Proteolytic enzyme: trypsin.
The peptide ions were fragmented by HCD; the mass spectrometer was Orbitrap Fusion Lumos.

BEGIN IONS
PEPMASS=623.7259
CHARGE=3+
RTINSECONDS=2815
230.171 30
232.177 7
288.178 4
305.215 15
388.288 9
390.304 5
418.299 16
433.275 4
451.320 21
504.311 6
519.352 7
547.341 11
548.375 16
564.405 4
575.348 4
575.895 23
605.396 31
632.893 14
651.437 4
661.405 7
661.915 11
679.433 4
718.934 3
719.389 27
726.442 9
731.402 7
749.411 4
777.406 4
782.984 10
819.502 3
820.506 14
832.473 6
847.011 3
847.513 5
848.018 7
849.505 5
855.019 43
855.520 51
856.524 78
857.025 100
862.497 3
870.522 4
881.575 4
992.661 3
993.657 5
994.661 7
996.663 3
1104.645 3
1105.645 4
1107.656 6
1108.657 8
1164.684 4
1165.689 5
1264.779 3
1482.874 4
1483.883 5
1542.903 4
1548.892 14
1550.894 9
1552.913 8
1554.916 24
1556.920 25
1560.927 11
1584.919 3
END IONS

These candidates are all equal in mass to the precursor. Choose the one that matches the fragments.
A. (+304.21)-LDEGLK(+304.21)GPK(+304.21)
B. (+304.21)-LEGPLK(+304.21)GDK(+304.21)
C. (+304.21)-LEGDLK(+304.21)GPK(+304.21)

C.

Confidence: almost certain
What each peak is:
605.396  y3
719.389  b4
575.895  y5++
451.320  y1
418.299  b1
548.375  y2
305.215  whole tag
632.893  b6++
661.915  y7++
547.341  b2
726.442  y8++
519.352  y4++
661.405  b7++
832.473  b5
390.304  a1
1264.779  b6